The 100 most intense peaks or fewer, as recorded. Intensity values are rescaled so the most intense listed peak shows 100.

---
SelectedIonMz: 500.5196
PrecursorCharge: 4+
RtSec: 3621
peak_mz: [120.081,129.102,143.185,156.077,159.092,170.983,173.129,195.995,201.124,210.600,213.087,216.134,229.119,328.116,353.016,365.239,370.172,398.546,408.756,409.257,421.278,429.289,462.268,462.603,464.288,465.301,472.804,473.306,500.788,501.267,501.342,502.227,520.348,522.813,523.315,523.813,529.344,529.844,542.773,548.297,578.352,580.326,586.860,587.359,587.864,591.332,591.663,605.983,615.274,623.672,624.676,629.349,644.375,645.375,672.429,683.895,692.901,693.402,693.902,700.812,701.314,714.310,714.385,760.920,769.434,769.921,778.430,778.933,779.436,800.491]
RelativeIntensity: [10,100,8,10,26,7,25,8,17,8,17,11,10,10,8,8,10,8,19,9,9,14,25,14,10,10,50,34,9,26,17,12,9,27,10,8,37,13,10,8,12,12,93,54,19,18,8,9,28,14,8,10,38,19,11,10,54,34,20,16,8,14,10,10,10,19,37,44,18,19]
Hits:
1. [Acetyl]-ADSKGNPDDLSTAILRRK - 0.90
Formula: C83H143N27O30
Monoisotopic mass: 1998.0494 Da
Mass error: -0.1 ppm
Intensity explained: 66%
Bond coverage: 8 of 17
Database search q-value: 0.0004
From protein: vesicle-fusing ATPase (LOC113505390, A0A7E5WSU8)
Residues: 2-19
Annotated peaks: 129.102 y1-H2O, 586.860 y10++, 587.359 y10++ 13C, 692.901 y12++, 472.804 y8++, 778.933 y14++ 13C, 644.375 y11++, 529.344 y9++, 778.430 y14++, 693.402 y12++ 13C, 473.306 y8++ 13C, 615.274 b6, 462.268 y12+++, 173.129 internal-LS-CO, 693.902 y12++ 13C2, 587.864 y10++ 13C2, 769.921 y14-NH3++, 779.436 y14++ 13C2, 201.124 internal-LS, 213.087 internal-PD, 429.289 y7++, 462.603 y12+++ 13C, 529.844 y9++ 13C, 578.352 y10-NH3++, 216.134 internal-SK, 769.434 y14-H2O++, 629.349 y17+++, 683.895 y12-H2O++, 229.119 internal-DL, 328.116 internal-PDD, 464.288 y8-NH3++, 520.348 y9-H2O++

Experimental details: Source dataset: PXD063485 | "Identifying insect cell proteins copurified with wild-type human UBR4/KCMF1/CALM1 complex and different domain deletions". Source organism: Trichoplusia ni. Recorded for this sample: strain: High Five cells; material: purified recombinant human UBR4/KCMF1/CALM1 complex with copurified insect proteins; extract: HisTrap affinity and size-exclusion purification. Proteins were cut into peptides with Asp-N. These are HCD spectra acquired on Orbitrap Exploris 480.